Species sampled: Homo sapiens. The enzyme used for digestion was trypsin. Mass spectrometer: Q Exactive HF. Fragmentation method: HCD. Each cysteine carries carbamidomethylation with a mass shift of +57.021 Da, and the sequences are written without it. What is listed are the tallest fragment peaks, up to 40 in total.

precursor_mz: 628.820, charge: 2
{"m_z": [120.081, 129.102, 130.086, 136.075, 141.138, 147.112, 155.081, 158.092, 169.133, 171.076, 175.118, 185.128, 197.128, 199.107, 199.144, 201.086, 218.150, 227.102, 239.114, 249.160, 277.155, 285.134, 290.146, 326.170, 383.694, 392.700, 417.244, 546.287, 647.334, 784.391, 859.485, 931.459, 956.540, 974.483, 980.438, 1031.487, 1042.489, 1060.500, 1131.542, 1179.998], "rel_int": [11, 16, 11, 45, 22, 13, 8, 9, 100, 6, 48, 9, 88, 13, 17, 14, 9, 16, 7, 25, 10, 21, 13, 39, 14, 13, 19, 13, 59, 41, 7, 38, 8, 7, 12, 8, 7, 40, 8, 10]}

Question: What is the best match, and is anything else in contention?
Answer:
1. (+26)-VAEFHTELER - probable

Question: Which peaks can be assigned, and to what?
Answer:
mz,ion
175.118,y1
417.244,y3
546.287,y4
647.334,y5
784.391,y6
392.700,y6(2+)
931.459,y7
1060.500,y8
1131.542,y9
197.128,b2
326.170,b3
158.092,y1-NH3
383.694,y6-H2O(2+)
1042.489,y8-H2O
169.133,a2
201.086,internal AE
239.114,internal HT
285.134,internal FH
120.081,immonium F

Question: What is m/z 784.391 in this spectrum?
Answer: m/z 784.391 is y6: the last 6 residues (HTELER), charge 1+.

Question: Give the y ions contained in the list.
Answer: y1, y3, y4, y5, y6, y7, y8 and y9.